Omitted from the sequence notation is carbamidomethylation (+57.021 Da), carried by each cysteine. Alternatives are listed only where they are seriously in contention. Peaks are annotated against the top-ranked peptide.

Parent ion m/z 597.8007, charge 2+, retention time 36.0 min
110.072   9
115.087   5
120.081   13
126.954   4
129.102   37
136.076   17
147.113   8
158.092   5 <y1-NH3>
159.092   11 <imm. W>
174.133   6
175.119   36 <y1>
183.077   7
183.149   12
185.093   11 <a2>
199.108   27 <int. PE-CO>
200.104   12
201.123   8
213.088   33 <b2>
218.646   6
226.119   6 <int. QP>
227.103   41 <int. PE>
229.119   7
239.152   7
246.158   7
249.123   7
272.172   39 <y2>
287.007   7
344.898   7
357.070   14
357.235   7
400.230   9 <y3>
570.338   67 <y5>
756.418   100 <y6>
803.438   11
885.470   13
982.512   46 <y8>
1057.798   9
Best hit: PDPEWGLQPR
Posterior probability: 99%
Mods: none; Calculated mass: 1193.5829 Da; Bond coverage: 6 of 9; Protein match: Transmembrane protein C16orf54 (C16orf54, Q6UWD8); Protein positions: 195-204; Taxon: Homo sapiens; Measured neutral mass: 1193.587 Da

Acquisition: Organism(s): Homo sapiens. Fragmentation was carried out by HCD.